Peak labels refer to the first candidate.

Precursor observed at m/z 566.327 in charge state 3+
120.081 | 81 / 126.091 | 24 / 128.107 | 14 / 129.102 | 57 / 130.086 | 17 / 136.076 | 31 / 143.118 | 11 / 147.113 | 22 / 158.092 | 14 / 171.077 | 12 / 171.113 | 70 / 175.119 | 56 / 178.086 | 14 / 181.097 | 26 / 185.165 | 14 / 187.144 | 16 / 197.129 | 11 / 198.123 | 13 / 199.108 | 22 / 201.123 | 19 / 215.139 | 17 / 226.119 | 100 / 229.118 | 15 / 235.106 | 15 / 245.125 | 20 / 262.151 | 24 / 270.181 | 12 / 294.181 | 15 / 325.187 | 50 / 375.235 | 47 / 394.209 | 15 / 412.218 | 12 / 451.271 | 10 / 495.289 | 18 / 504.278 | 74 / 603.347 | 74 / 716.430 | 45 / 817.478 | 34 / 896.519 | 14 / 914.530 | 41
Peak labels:
158.092 → y_1-NH3+
175.119 → y_1+
245.125 → y_2-NH3+
262.151 → y_2+
325.187 → internal-VPQ
375.235 → y_3+
412.218 → internal-PQVS
504.278 → y_4+
603.347 → y_5+
716.430 → y_6+
817.478 → y_7+
896.519 → y_8-H2O+
914.530 → y_8+
Peptide call: (+43.01)-KVPQVSTPTLVEISR (low, 50%)

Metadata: Protein digestion was performed with trypsin. For these measurements the instrument was Q Exactive.